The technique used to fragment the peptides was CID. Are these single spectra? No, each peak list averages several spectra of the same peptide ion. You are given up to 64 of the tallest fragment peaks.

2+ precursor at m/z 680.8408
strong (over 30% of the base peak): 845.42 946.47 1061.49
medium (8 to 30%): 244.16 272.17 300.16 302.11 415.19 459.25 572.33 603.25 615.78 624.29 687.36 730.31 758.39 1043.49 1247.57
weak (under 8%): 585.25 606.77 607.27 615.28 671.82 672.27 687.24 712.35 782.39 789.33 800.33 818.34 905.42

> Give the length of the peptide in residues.
A total of 12 residues.

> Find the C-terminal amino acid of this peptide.
K = lysine.

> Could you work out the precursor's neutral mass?
Neutral mass = 2 × (m/z − 1.00728) = 1359.667 Da.

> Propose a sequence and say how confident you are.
{"IWDTSADLSQPK": "99%"}

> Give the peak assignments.
1061.49: y10 | 946.47: y9 | 845.42: y8 | 758.39: y7 | 687.36: y6 | 300.16: b2 | 272.17: a2 | 1247.57: y11 | 615.78: y11-NH3++ | 415.19: b3 | 459.25: y4 | 302.11: int(WD) | 572.33: y5 | 244.16: y2 | 1043.49: y10-H2O | 624.29: y11++ | 615.28: y11-H2O++ | 671.82: parent-H2O++ | 789.33: b7